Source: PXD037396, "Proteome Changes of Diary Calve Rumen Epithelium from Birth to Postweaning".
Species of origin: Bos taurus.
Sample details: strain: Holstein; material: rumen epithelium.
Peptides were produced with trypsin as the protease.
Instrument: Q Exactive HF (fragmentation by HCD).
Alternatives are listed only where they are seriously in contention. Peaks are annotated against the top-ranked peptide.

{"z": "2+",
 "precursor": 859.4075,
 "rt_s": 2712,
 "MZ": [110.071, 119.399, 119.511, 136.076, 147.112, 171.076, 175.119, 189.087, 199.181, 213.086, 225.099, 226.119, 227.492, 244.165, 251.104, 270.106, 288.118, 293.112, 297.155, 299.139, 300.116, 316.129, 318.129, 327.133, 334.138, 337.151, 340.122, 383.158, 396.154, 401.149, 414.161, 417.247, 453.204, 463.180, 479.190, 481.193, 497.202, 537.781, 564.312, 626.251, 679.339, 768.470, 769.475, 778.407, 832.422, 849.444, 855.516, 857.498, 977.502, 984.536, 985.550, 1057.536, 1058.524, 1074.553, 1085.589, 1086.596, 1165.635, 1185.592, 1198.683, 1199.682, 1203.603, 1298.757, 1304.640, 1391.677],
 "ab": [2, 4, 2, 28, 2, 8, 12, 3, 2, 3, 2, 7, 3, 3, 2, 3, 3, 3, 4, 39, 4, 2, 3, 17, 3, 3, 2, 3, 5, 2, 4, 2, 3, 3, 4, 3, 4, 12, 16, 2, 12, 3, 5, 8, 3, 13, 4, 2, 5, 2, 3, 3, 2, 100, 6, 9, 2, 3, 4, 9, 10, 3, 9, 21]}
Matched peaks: y1 +R at 175.119; y3 +LE at 417.247; y4 +F at 564.312; y5 +D at 679.339; y6 +V at 778.407; y7 +A at 849.444; y8 +Q at 977.502; y9 +P at 1074.553; y9++ at 537.781; y10 +E at 1203.603; y11 +T at 1304.640; y12 +S at 1391.677; b2 +YY at 327.133; b3 +S at 414.161; y7-NH3 at 832.422; y9-NH3 at 1057.536; y10-H2O at 1185.592; b3-H2O at 396.154; b4-H2O at 497.202; a2 at 299.139; int ST-H2O at 171.076; int ST at 189.087; int PQ at 226.119; int PQA at 297.155; int STE-H2O at 300.116; int STE at 318.129; int YSTE at 481.193; Y immonium at 136.076
Likeliest peptide: YYSTEPQAVDFLER, probability 99%
PTMs: none; Molecular formula: C78H112N18O26; Mass error: +0.5 ppm; Matched intensity: 75%; Cleavages seen: 11 of 13; Protein's organism: Bos taurus; Order not shown by the fragments: L12-E13